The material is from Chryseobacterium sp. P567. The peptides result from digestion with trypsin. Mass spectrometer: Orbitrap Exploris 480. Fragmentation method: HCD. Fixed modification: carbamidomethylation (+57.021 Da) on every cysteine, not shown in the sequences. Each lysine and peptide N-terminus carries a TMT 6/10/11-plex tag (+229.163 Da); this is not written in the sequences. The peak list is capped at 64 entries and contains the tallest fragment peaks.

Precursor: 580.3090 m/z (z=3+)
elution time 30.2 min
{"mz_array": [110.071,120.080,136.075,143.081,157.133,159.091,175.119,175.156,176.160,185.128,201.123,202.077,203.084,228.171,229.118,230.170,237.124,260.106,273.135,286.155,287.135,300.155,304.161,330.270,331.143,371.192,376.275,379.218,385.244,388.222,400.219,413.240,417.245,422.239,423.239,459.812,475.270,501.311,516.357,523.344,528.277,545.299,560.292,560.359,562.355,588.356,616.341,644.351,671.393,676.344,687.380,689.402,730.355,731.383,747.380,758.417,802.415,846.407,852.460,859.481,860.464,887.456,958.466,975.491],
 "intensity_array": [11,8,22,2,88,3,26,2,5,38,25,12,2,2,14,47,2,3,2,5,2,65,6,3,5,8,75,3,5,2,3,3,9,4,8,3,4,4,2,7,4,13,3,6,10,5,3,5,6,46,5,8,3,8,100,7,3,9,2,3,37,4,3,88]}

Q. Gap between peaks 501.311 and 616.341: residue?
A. The gap comes to 115.030. The residue that fits is aspartate (D), residue mass 115.027.

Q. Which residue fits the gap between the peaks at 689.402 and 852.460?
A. Between the peaks lies a gap of 163.058, matching tyrosine (Y), for which the residue mass is 163.063.

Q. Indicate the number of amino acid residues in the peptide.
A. 14 residues in total.

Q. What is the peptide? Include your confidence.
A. SGTLTYEAADQVVR - 0.99

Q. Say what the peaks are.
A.
imm(Y): 136.075
y1+: 175.119
intact tag: 230.170
y7-NH3++: 371.192
b3+: 475.270
y4+: 501.311
a4+: 560.359
b4+: 588.356
y5+: 616.341
b5-H2O+: 671.393
y6+: 687.380
b5+: 689.402
y7+: 758.417
b6+: 852.460
y8+: 887.456

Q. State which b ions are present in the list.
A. b3, b4, b5 and b6.